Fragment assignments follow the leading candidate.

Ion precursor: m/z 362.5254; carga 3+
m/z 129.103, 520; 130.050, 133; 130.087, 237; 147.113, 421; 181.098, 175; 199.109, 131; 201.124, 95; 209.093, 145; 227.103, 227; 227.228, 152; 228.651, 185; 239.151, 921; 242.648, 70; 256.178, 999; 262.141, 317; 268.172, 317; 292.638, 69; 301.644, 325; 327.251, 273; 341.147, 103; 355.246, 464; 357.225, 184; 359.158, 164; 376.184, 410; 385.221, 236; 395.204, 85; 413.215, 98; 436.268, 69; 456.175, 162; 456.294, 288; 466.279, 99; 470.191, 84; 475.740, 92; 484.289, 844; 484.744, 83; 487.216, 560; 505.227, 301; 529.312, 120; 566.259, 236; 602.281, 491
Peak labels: 147.11 y1, 262.14 y2, 376.18 y3, 505.23 y4, 602.28 y5, 301.64 y5^2+, 256.18 b2, 355.25 b3, 484.29 b4, 242.65 b4^2+, 129.10 y1-18, 130.09 y1-17, 359.16 y3-17, 487.22 y4-18, 292.64 y5-18^2+, 484.74 y8-18^2+, 239.15 b2-17, 466.28 b4-18, 327.25 a3, 456.29 a4, 199.11 int. EP-28, 209.09 int. EP-18, 227.10 int. EP, 341.15 int. PEN, 385.22 int. RVE, 456.18 int. PEND, 470.19 int. EPEN
Peptide: VRVEPENDK
ID confidence: 99%
Mods: none
Molecular formula: C45H76N14O17
Theoretical neutral mass: 1084.5513 Da
Mass error: +2.8 ppm
Share of listed intensity explained: 82%
Cleavages seen: 7 of 8
Neutral mass: 1084.554 Da
Residues whose order the peaks leave open: V1-R2

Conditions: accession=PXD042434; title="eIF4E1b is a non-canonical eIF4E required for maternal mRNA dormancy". The analysed material came from Danio rerio. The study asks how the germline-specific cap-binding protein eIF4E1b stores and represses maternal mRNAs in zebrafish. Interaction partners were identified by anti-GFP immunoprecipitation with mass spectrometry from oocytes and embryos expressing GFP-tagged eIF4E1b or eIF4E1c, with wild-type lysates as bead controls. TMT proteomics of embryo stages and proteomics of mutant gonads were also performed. Enzyme used for proteolysis: trypsin. Fragmented using HCD.